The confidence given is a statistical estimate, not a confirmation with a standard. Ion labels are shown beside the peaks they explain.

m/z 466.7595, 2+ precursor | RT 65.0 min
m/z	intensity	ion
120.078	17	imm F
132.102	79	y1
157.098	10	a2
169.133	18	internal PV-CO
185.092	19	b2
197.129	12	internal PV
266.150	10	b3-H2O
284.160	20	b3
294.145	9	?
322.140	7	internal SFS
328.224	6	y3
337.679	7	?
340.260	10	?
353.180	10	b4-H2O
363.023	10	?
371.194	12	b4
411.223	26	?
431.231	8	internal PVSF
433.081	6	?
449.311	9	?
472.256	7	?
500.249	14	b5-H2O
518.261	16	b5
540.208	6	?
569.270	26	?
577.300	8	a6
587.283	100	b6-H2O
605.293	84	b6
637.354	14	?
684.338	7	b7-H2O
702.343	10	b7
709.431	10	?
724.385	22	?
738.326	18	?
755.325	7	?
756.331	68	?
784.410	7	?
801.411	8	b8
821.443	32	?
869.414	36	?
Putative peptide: SPVSFSPVL
Match confidence: confident, 98%
Competing matches: nothing close
Modified residues: none | Molecular formula: C44H69N9O13 | Calculated mass: 931.5015 Da | Bond coverage: 7 of 8 | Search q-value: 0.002 | Taxon: Homo sapiens | Measured neutral mass: 931.504 Da

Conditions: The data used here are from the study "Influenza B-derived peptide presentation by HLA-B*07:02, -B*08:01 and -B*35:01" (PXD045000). In terms of species, the sample is from Homo sapiens. Sample details: strain: C1R.B*07:02; material: B-lymphoblastoid cells; genotype: transfected with HLA-B*07:02; treatment: uninfected; extract: HLA class I peptides immunopurified with W6/32 antibody; fraction: pool 4. Digestion enzyme: none used. Instrument = Q Exactive.